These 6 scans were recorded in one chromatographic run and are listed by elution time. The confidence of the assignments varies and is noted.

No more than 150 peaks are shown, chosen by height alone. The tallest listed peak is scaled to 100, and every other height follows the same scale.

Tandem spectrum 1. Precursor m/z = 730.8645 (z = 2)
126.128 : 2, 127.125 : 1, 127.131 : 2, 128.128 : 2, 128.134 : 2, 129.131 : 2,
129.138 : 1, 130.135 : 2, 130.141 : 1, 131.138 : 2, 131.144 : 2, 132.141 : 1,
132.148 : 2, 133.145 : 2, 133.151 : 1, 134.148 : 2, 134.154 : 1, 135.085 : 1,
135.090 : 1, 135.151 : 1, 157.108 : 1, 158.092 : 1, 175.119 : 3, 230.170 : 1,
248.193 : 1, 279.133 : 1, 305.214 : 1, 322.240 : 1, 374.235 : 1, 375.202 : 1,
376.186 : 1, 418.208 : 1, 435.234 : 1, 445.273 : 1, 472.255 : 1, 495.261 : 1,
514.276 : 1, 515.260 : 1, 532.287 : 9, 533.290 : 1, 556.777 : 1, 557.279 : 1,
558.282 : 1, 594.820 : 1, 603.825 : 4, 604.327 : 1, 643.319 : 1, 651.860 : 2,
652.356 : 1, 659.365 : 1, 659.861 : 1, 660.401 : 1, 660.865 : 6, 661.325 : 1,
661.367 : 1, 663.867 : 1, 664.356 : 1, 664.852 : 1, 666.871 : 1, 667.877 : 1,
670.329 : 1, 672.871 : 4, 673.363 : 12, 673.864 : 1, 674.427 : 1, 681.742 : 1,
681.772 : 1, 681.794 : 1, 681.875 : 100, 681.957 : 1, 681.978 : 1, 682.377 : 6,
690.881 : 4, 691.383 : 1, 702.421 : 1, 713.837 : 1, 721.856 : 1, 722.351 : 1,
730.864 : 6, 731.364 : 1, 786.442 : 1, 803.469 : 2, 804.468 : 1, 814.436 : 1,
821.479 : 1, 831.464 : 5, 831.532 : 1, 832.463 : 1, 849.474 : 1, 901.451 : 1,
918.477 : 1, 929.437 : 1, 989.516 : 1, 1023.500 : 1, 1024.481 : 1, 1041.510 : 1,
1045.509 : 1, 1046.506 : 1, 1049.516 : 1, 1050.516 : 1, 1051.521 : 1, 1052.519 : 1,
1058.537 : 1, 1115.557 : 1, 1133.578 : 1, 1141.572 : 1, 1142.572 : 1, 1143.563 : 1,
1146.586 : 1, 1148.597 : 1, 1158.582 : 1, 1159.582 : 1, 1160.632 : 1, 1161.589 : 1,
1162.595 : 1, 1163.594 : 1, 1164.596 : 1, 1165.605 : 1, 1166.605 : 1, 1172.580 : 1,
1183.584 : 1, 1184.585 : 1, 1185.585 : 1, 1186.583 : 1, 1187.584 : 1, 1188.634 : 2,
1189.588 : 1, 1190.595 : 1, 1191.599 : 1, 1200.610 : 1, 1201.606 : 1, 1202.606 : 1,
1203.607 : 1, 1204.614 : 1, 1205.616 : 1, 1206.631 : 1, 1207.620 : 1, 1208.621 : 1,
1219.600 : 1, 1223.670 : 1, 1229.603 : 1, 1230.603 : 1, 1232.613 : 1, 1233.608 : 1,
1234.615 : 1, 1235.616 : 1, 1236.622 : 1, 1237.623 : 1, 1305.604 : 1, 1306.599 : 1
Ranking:
1. [+304.2071]-S[+79.9663]ATREPPYR (confidence 0.65)
2. [+304.2071]-SAT[+79.9663]REPPYR (confidence 0.25)
Localization is not certain.
Measured neutral mass: 1459.714 Da
Labelled peaks (top candidate):
681.875	p-H3PO4(2+)
532.287	y4
682.377	p-H3PO4(2+)+i
730.864	p(2+)
831.464	b5-H3PO4
175.119	y1
126.128	tag reporter
128.134	tag reporter
131.144	tag reporter
129.131	tag reporter
134.148	tag reporter
130.135	tag reporter
133.145	tag reporter
1188.634	b8-H3PO4
128.128	tag reporter
132.148	tag reporter
131.138	tag reporter
127.131	tag reporter
133.151	tag reporter
135.151	tag reporter
129.138	tag reporter
134.154	tag reporter
132.141	tag reporter
127.125	tag reporter
130.141	tag reporter
515.260	a2
702.421	b4-H3PO4
929.437	b5
661.325	y5
514.276	y4-H2O
722.351	p-NH3(2+)
495.261	y8(2+)
533.290	y4+i
989.516	y8
157.108	y1-H2O
643.319	y5-H2O
594.820	b8-H3PO4(2+)
731.364	p(2+)+i
418.208	y3-NH3
435.234	y3
158.092	y1-NH3
721.856	p-H2O(2+)
305.214	tag ion
918.477	y7
832.463	b5-H3PO4+i
445.273	b2-H3PO4
901.451	y7-NH3

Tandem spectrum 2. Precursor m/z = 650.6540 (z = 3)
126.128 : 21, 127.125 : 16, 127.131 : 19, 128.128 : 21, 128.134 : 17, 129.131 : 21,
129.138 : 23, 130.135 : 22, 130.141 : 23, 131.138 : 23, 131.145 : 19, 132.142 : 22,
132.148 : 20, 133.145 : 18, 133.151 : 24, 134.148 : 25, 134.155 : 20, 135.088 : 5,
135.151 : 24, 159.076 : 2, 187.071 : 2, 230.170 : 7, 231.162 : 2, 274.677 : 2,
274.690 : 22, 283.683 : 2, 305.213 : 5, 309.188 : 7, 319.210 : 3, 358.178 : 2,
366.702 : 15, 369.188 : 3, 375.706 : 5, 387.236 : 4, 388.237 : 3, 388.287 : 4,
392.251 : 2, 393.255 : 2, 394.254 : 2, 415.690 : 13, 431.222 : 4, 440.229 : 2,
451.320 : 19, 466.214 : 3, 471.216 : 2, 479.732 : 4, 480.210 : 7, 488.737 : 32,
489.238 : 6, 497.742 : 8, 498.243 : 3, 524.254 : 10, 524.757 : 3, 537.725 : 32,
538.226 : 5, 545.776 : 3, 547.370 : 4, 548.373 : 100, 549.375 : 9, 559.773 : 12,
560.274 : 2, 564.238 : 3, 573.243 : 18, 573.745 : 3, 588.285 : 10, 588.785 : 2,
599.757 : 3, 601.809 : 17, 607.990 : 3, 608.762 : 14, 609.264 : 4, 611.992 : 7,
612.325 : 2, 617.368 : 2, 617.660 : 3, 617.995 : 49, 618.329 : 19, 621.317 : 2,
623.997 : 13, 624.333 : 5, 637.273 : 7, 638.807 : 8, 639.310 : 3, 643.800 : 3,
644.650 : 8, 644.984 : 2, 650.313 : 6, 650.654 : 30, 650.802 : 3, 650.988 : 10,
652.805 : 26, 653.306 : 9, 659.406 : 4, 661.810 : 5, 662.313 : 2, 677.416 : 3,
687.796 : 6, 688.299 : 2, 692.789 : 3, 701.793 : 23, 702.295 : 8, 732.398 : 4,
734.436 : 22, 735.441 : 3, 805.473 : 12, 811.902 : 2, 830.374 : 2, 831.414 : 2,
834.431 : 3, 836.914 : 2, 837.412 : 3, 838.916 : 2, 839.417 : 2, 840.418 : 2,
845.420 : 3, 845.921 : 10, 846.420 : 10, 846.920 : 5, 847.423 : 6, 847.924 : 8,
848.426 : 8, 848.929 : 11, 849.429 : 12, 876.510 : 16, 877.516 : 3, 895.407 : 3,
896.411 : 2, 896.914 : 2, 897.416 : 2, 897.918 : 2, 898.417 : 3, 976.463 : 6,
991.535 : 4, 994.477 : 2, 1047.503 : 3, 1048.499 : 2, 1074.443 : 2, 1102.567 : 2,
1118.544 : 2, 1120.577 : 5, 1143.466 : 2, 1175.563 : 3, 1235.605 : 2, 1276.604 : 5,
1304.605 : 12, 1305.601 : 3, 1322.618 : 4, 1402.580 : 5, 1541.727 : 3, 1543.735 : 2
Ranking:
1. [+304.2071]-RS[+79.9663]SDEDAAGEPK[+304.2071] (confidence 0.75)
2. [+304.2071]-RSS[+79.9663]DEDAAGEPK[+304.2071] (confidence 0.20)
Localization is not certain.
Measured neutral mass: 1948.940 Da
Labelled peaks (top candidate):
548.373	y2
617.995	p-H3PO4(3+)
488.737	b6-H3PO4(2+)
537.725	b6(2+)
650.654	p(3+)
652.805	b10-H3PO4(2+)
134.148	tag reporter
135.151	tag reporter
133.151	tag reporter
131.138	tag reporter
701.793	b10(2+)
130.141	tag reporter
129.138	tag reporter
734.436	y4
274.690	y2(2+)
130.135	tag reporter
132.142	tag reporter
128.128	tag reporter
126.128	tag reporter
129.131	tag reporter
132.148	tag reporter
134.155	tag reporter
451.320	y1
131.145	tag reporter
127.131	tag reporter
618.329	p-H3PO4(3+)+i
133.145	tag reporter
573.243	b7(2+)
128.134	tag reporter
127.125	tag reporter
876.510	y6
366.702	b4-H3PO4(2+)
608.762	b8(2+)
415.690	b4(2+)
805.473	y5
559.773	b8-H3PO4(2+)
1304.605	b10-H3PO4
588.285	b9-H3PO4(2+)
524.254	b7-H3PO4(2+)
650.988	p(3+)+i
653.306	b10-H3PO4(2+)+i
549.375	y2+i
702.295	b10(2+)+i
644.650	p-H2O(3+)
309.188	b3-H3PO4(2+)
637.273	b9(2+)
480.210	b5(2+)
976.463	b6-H3PO4
489.238	b6-H3PO4(2+)+i
538.226	b6(2+)+i
305.213	tag ion
1120.577	y8
1402.580	b10
991.535	y7
431.222	b5-H3PO4(2+)
732.398	b4-H3PO4
609.264	b8(2+)+i
659.406	y3-H2O
1305.601	b10-H3PO4+i
1047.503	b7-H3PO4
573.745	b7(2+)+i
692.789	b10-H2O(2+)
735.441	y4+i
877.516	y6+i
524.757	b7-H3PO4(2+)+i
1175.563	b9-H3PO4
677.416	y3
599.757	b8-H2O(2+)
564.238	b7-H2O(2+)
231.162	b1(2+)
617.368	b3-H3PO4
1235.605	y9
1102.567	y8-H2O
644.984	p-H2O(3+)+i
830.374	b4
588.785	b9-H3PO4(2+)+i
1074.443	b6
1118.544	b8-H3PO4
1048.499	b7-H3PO4+i
560.274	b8-H3PO4(2+)+i
187.071	int(DA)
358.178	b3(2+)
159.076	int(DA-CO)

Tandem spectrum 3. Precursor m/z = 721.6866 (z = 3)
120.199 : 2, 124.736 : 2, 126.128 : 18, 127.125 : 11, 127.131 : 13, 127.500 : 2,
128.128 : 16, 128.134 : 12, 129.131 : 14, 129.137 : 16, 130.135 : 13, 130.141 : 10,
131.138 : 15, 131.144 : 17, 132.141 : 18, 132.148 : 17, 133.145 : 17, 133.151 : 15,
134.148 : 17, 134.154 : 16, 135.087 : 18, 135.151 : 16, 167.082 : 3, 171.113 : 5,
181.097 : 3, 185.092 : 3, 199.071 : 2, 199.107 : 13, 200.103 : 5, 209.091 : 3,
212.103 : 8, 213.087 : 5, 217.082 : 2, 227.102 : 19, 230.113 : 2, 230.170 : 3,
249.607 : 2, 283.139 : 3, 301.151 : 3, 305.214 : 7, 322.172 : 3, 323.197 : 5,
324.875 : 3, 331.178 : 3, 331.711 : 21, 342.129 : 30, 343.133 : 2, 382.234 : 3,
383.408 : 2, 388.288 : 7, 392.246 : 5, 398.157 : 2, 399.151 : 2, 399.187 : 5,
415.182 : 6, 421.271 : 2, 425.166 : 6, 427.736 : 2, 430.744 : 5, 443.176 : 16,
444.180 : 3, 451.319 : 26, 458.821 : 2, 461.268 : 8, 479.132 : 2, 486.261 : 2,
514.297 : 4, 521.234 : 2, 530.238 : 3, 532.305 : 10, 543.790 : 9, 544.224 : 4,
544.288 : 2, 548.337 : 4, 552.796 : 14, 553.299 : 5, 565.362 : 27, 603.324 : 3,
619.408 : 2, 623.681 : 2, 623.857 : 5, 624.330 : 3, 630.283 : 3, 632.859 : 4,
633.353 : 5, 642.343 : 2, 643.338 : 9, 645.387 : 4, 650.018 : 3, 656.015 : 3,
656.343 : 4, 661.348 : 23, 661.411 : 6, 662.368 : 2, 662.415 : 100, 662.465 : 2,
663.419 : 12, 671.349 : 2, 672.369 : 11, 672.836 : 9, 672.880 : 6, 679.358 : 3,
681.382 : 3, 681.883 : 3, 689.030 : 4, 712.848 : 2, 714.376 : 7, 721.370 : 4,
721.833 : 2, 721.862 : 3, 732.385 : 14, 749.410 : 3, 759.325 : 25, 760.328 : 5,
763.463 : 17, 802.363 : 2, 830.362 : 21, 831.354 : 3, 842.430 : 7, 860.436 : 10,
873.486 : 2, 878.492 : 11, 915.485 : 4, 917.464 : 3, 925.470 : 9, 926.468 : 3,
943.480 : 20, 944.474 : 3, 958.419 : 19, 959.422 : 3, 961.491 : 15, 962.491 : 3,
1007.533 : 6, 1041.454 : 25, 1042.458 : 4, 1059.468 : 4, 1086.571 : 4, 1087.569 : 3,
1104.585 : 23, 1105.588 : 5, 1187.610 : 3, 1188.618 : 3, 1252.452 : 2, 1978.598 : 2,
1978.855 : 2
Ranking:
1. [+304.2071]-SS[+79.9663]AEAQTPEDTPNK[+304.2071] (confidence 0.98)
Chemical formula: C75[13C]14H146N19[15N]4O36P
Theoretical neutral mass: 2162.0390 Da
Mass error: -0.5 ppm
Matched intensity: 77%
Cleavages seen: 12 of 13
Measured neutral mass: 2162.038 Da
Labelled peaks:
662.415	y3
342.129	int(PED)
565.362	y2
451.319	y1
1041.454	b7-H2O
759.325	b4
661.348	b4-H3PO4
1104.585	y7
331.711	y3(2+)
830.362	b5
227.102	int(PE)
958.419	b6
132.141	tag reporter
126.128	tag reporter
763.463	y4
134.148	tag reporter
132.148	tag reporter
131.144	tag reporter
133.145	tag reporter
134.154	tag reporter
443.176	int(TPED)
129.137	tag reporter
135.151	tag reporter
128.128	tag reporter
131.138	tag reporter
961.491	b7-H3PO4
133.151	tag reporter
732.385	b5-H3PO4
552.796	y7(2+)
129.131	tag reporter
130.135	tag reporter
127.131	tag reporter
199.107	int(TP)
128.134	tag reporter
663.419	y3+i
127.125	tag reporter
878.492	y5
860.436	b6-H3PO4
532.305	b3-H3PO4
130.141	tag reporter
543.790	y7-H2O(2+)
461.268	b2-H3PO4
212.103	int(PN)
305.214	tag ion
1007.533	y6
392.246	b1
323.197	y3-NH3(2+)
553.299	y7(2+)+i
1105.588	y7+i
200.103	int(AQ)
171.113	int(TP-CO)
760.328	b4+i
430.744	y5-H2O(2+)
645.387	y3-NH3
1086.571	y7-H2O
548.337	y2-NH3
1042.458	b7-H2O+i
1059.468	b7
689.030	p-H3PO4(3+)
382.234	y4(2+)
181.097	int(TP-H2O)
959.422	b6+i
301.151	int(AQT)
1087.569	y7-H2O+i
444.180	int(TPED)+i
603.324	y8(2+)
630.283	b3
209.091	int(PE-H2O)
283.139	int(AQT-H2O)
962.491	b7-H3PO4+i
217.082	int(DT)
544.288	y7-H2O(2+)+i
230.113	int(QT)
199.071	int(DT-H2O)
343.133	int(PED)+i
802.363	a5

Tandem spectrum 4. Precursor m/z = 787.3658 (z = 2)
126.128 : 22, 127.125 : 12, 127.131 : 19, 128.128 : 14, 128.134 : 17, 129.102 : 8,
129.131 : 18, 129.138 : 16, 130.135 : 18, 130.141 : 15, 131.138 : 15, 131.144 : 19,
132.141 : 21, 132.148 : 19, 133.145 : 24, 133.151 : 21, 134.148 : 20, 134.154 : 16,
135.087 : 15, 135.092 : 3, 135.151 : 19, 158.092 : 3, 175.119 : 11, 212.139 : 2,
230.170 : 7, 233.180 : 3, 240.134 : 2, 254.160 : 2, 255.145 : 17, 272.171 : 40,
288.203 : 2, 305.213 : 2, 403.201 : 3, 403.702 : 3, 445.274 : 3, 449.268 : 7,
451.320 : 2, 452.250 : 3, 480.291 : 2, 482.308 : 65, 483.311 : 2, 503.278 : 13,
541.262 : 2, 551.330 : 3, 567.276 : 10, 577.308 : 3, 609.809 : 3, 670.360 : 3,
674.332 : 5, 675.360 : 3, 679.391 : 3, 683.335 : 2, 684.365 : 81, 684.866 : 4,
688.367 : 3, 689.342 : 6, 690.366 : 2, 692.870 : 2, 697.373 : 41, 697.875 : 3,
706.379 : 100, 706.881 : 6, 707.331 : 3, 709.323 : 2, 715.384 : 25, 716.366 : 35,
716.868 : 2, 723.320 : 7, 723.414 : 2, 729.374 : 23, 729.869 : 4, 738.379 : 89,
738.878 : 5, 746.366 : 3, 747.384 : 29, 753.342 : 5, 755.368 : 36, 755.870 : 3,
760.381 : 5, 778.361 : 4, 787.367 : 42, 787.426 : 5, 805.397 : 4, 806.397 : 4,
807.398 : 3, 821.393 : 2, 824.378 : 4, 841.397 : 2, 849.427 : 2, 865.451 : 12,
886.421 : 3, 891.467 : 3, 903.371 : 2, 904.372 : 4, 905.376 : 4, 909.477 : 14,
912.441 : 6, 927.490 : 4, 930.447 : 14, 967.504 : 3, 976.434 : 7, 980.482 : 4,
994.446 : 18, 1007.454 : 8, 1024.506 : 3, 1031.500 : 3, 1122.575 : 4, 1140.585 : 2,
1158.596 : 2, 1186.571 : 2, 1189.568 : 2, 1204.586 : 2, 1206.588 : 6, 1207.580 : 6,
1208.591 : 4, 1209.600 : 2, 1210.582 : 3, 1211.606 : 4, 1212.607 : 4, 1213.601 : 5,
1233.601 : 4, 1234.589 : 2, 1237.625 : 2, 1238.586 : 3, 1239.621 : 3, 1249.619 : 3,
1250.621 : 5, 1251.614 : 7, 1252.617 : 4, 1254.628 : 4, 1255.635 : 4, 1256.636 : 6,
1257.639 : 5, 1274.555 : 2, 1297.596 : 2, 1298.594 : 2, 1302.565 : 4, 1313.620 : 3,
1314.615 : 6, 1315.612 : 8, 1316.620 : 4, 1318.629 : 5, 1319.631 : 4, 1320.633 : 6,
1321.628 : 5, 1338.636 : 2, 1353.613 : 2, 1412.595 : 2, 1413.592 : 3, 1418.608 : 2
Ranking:
1. [+304.2071]-M[+15.9949]DGEATS[+79.9663]PLPR (confidence 0.98)
Chemical formula: C56[13C]7H106N15[15N]2O25PS
Theoretical neutral mass: 1572.7180 Da
Mass error: -0.6 ppm
Matched intensity: 51%
Cleavages seen: 7 of 10
Measured neutral mass: 1572.717 Da
Labelled peaks:
738.379	p-H3PO4(2+)
482.308	y4
787.367	p(2+)
272.171	y2
755.368	p-CH4SO(2+)
133.145	tag reporter
126.128	tag reporter
133.151	tag reporter
132.141	tag reporter
134.148	tag reporter
131.144	tag reporter
135.151	tag reporter
132.148	tag reporter
127.131	tag reporter
130.135	tag reporter
994.446	b7-H3PO4
129.131	tag reporter
255.145	y2-NH3
128.134	tag reporter
134.154	tag reporter
129.138	tag reporter
130.141	tag reporter
131.138	tag reporter
909.477	y9-H3PO4
128.128	tag reporter
503.278	b2-CH4SO
127.125	tag reporter
175.119	y1
567.276	b2
1007.454	y9
689.342	b4-CH4SO
753.342	b4
738.878	p-H3PO4(2+)+i
760.381	b5-CH4SO
778.361	p-H2O(2+)
824.378	b5
1302.565	b9
452.250	b1
158.092	y1-NH3
551.330	y5-H3PO4
1024.506	y10-H3PO4
755.870	p-CH4SO(2+)+i
305.213	tag ion
821.393	y7
254.160	y2-H2O
1204.586	b9-H3PO4
723.414	y7-H3PO4
483.311	y4+i

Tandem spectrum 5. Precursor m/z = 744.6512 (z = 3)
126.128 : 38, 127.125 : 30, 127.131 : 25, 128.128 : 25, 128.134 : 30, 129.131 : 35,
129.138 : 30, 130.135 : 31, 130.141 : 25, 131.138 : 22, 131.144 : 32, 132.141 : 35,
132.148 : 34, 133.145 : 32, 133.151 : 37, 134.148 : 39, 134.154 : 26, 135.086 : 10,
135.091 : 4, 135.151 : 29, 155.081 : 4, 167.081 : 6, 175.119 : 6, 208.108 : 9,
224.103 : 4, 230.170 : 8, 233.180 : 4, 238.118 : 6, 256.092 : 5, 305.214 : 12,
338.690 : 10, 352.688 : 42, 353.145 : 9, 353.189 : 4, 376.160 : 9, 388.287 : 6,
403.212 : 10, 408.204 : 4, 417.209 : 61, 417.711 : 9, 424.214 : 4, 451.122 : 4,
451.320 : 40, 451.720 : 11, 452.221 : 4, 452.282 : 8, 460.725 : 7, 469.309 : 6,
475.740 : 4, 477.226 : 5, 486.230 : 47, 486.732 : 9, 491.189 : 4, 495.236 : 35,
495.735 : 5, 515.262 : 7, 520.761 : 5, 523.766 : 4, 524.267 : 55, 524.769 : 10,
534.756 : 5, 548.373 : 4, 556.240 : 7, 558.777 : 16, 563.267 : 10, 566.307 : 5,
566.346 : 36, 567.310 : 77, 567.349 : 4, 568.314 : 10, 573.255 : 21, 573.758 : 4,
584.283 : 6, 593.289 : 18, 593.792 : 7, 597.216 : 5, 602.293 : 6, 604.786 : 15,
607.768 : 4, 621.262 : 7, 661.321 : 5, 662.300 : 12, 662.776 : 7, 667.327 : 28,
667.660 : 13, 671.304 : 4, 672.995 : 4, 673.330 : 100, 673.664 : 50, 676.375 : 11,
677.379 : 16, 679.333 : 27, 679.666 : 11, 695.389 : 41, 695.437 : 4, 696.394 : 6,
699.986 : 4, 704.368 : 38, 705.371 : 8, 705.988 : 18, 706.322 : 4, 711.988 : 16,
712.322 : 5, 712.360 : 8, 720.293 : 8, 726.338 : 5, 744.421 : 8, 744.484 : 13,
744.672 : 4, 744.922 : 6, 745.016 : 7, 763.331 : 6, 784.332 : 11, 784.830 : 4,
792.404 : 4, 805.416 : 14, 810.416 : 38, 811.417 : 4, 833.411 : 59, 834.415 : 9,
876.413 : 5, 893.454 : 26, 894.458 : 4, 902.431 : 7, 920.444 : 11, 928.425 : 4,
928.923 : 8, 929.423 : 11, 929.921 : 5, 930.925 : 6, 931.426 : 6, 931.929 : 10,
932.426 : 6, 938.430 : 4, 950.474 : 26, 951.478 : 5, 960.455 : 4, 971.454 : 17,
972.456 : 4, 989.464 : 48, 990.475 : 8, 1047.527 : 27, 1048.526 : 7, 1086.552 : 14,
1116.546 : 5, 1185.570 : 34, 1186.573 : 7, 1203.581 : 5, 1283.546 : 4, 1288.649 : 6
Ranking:
1. [+304.2071]-FDHESS[+79.9663]PGT[+79.9663]DEDK[+304.2071] (confidence 0.99)
Chemical formula: C76[13C]14H138N18[15N]4O39P2
Theoretical neutral mass: 2230.9318 Da
Mass error: -0.0 ppm
Matched intensity: 65%
Cleavages seen: 11 of 12
Measured neutral mass: 2230.932 Da
Labelled peaks:
567.310	b2
417.209	b4(2+)
833.411	b4
524.267	y7-H3PO4(2+)
989.464	b6-H3PO4
352.688	b3(2+)
695.389	y3
451.320	y1
134.148	tag reporter
810.416	y4
126.128	tag reporter
704.368	b3
133.151	tag reporter
566.346	y2
132.141	tag reporter
129.131	tag reporter
495.236	b6-H3PO4(2+)
132.148	tag reporter
133.145	tag reporter
131.144	tag reporter
130.135	tag reporter
127.125	tag reporter
129.138	tag reporter
128.134	tag reporter
135.151	tag reporter
1047.527	y7-H3PO4
134.154	tag reporter
950.474	y6-H3PO4
893.454	y5-H3PO4
127.131	tag reporter
130.141	tag reporter
128.128	tag reporter
131.138	tag reporter
573.255	y7(2+)
677.379	y3-H2O
711.988	p-H3PO4(3+)
805.416	a4
305.214	tag ion
451.720	b5-H2O(2+)
676.375	a3
920.444	b5
784.332	y11-H3PO4(2+)
524.769	y7-H3PO4(2+)+i
568.314	b2+i
417.711	b4(2+)+i
834.415	b4+i
452.282	b1
990.475	b6-H3PO4+i
720.293	b10-H3PO4(2+)
705.371	b3+i
662.776	b9-H3PO4(2+)
460.725	b5(2+)
1048.526	y7-H3PO4+i
902.431	b5-H2O
621.262	b8(2+)
696.394	y3+i
712.322	p-H3PO4(3+)+i
495.735	b6-H3PO4(2+)+i
951.478	y6-H3PO4+i
475.740	y6-H3PO4(2+)
408.204	b4-H2O(2+)
792.404	y4-H2O
811.417	y4+i
894.458	y5-H3PO4+i
353.189	b3(2+)+i
573.758	y7(2+)+i
607.768	y8-H3PO4(2+)
452.221	b5-H2O(2+)+i
155.081	int(PG)
567.349	y2+i
784.830	y11-H3PO4(2+)+i
451.122	int(PGT[+79.9663]D)

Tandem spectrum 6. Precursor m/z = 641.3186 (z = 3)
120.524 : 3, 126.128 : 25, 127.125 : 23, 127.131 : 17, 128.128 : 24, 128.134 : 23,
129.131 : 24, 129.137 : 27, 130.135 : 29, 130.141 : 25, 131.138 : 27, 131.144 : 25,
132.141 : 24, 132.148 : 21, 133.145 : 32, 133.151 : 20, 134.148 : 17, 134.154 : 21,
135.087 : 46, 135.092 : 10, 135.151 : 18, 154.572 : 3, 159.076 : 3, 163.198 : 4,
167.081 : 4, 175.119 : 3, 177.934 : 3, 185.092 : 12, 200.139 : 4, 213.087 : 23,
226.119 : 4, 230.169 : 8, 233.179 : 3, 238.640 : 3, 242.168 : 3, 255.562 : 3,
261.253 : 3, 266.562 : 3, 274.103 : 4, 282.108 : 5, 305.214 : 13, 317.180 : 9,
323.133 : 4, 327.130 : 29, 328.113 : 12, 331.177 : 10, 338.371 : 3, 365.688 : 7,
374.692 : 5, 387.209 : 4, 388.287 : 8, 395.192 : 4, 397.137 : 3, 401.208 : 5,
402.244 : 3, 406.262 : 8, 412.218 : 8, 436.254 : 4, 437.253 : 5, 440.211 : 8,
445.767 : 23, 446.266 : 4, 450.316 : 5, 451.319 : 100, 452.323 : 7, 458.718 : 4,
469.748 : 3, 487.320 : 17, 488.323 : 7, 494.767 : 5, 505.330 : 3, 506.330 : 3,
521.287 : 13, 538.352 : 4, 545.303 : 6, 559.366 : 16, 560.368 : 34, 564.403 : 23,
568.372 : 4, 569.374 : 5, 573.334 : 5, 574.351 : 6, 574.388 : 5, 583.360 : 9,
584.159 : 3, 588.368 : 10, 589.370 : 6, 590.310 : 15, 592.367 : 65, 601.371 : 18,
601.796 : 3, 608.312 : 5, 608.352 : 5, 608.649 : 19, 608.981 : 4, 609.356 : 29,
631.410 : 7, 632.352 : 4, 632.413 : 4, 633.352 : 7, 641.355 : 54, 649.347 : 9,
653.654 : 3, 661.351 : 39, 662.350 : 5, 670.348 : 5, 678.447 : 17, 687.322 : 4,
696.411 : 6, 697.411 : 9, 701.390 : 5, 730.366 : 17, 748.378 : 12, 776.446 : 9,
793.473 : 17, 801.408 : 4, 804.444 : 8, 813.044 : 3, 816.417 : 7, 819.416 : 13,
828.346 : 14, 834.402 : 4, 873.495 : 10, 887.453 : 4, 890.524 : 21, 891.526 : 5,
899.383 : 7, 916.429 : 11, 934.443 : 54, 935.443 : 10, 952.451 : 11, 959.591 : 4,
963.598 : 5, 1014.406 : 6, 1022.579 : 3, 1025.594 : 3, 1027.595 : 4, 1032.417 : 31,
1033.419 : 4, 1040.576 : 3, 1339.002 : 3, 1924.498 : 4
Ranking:
1. [+304.2071]-TDS[+79.9663]ASADPDNLK[+304.2071] (confidence 0.98)
Chemical formula: C65[13C]14H131N16[15N]4O32P
Theoretical neutral mass: 1920.9327 Da
Mass error: +0.7 ppm
Matched intensity: 59%
Cleavages seen: 7 of 11
Measured neutral mass: 1920.934 Da
Labelled peaks:
451.319	y1
934.443	b7-H3PO4
661.351	b4-H3PO4
133.145	tag reporter
1032.417	b7
130.135	tag reporter
327.130	int(PDN)
129.137	tag reporter
131.138	tag reporter
126.128	tag reporter
130.141	tag reporter
131.144	tag reporter
132.141	tag reporter
129.131	tag reporter
128.128	tag reporter
128.134	tag reporter
127.125	tag reporter
564.403	y2
213.087	int(DP)
445.767	y5(2+)
132.148	tag reporter
134.154	tag reporter
890.524	y5
133.151	tag reporter
135.151	tag reporter
134.148	tag reporter
678.447	y3
127.131	tag reporter
793.473	y4
590.310	b3-H3PO4
828.346	b5-H2O
305.214	tag ion
521.287	b2
819.416	b6-H3PO4
185.092	int(DP-CO)
748.378	b5-H3PO4
328.113	int(DPD)
873.495	y5-NH3
935.443	b7-H3PO4+i
776.446	y4-NH3
406.262	b1
440.211	int(PDNL)
452.323	y1+i
899.383	b6-H2O
1014.406	b7-H2O
662.350	b4-H3PO4+i
437.253	y5-NH3(2+)
494.767	y6-NH3(2+)
891.526	y5+i
274.103	int(SAD)
1033.419	b7+i
446.266	y5(2+)+i
159.076	int(AS)

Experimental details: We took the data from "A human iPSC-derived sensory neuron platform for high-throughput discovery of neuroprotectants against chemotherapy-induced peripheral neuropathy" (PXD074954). Organism: Homo sapiens. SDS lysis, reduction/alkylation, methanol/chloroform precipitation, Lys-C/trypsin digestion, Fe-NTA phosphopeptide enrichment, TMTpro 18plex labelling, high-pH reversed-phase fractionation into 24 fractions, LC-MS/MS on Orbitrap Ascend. Experimental condition: run type: fraction series; extract: Fe-NTA phosphopeptide enrichment; fraction: 19. The digest was prepared with trypsin. Fragmentation by HCD; spectra measured on Orbitrap Ascend.